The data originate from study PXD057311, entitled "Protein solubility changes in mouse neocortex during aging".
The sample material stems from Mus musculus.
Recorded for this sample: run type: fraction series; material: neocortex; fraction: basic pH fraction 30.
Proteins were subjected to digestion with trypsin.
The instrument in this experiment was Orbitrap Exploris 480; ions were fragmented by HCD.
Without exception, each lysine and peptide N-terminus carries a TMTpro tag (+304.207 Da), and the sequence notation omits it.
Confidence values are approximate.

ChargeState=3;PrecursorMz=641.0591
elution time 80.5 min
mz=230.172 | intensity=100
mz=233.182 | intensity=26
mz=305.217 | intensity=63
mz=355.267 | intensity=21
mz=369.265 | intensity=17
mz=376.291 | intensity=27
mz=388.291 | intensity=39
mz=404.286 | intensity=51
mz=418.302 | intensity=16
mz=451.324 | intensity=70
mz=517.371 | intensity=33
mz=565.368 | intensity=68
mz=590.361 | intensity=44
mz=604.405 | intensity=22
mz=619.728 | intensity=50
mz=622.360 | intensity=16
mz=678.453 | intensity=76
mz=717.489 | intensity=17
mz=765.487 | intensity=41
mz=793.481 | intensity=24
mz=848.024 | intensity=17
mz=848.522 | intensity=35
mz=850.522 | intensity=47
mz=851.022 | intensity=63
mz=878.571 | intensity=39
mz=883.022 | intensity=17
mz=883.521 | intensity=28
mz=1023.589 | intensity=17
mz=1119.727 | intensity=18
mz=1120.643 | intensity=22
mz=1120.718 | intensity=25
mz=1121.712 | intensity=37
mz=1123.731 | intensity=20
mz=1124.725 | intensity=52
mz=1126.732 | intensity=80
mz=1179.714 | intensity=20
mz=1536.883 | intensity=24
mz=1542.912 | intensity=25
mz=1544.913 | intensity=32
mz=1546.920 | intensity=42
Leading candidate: KMM(ox)LDLNK
Confidence: 65%
Could also be: KM(ox)MLDLNK (prob. 35%)
Measured neutral mass: 1920.155 Da
Fragment annotation, taking the likeliest candidate: 305.217: whole tag, 369.265: b1++, 451.324: y1+, 565.368: y2+, 619.728: prec-CH4SO+++, 622.360: b5++, 678.453: y3+, 793.481: y4+, 1120.643: y7-CH4SO+, 1179.714: b5-CH4SO+